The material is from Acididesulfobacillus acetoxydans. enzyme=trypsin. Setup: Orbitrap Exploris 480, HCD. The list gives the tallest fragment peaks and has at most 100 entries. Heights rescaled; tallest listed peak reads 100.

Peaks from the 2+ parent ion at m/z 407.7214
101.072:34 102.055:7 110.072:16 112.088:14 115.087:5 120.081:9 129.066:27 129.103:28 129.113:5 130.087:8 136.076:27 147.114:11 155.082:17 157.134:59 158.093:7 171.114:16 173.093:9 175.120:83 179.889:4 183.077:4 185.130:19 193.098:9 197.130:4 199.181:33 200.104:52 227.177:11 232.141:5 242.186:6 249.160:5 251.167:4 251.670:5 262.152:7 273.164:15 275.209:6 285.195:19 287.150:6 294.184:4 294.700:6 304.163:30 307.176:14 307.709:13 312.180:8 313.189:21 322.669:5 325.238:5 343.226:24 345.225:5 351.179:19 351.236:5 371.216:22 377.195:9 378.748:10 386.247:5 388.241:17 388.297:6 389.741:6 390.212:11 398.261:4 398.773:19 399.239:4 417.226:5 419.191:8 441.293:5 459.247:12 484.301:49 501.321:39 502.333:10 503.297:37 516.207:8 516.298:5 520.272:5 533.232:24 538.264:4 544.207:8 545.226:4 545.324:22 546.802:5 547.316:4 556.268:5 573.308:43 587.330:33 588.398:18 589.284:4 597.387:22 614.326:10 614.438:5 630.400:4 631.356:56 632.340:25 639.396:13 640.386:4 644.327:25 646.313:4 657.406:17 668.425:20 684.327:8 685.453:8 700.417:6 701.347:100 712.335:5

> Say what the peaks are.
175.12 y1; 312.18 y2; 459.25 y3; 287.15 y4^2; 644.33 y5; 322.67 y5^2; 701.35 y6; 351.18 y6^2; 171.11 b2; 158.09 y1-NH3; 556.27 y4-NH3; 684.33 y6-NH3; 110.07 imm(H); 112.09 imm(R-NH3); 120.08 imm(F); 129.11 imm(R)

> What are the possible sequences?
IGANFHR
Assignment confidence: 0.99

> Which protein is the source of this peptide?
Aldehyde oxidase and xanthine dehydrogenase, a/b hammerhead domain protein (DEACI_0286, A0A8S0WR06), residues 162 to 168.

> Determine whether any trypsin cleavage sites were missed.
Count: 0.